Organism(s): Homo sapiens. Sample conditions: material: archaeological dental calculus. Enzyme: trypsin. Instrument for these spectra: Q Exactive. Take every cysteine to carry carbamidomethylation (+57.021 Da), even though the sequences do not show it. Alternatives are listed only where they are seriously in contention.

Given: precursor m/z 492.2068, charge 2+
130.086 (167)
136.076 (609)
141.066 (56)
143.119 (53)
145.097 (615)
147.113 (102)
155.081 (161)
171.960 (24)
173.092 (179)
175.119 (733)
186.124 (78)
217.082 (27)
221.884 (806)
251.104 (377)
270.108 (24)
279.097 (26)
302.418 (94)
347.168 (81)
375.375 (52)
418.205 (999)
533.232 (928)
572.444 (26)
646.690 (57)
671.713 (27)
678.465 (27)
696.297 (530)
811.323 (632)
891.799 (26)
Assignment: ATN[Deamidated]YN[Deamidated]AGDR
Posterior probability: 99%
Monoisotopic mass: 982.3992 Da
Precursor error: -0.2 ppm
Bonds covered: 6 of 8
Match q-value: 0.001
Interpreted peaks: 175.119 [y1]; 347.168 [y3]; 418.205 [y4]; 533.232 [y5]; 696.297 [y6]; 811.323 [y7]; 173.092 [b2]; 155.081 [b2-18]; 270.108 [b3-18]; 145.097 [a2]; 217.082 [internal TN[Deamidated]]; 251.104 [internal N[Deamidated]Y-28]; 279.097 [internal N[Deamidated]Y]; 136.076 [immonium Y]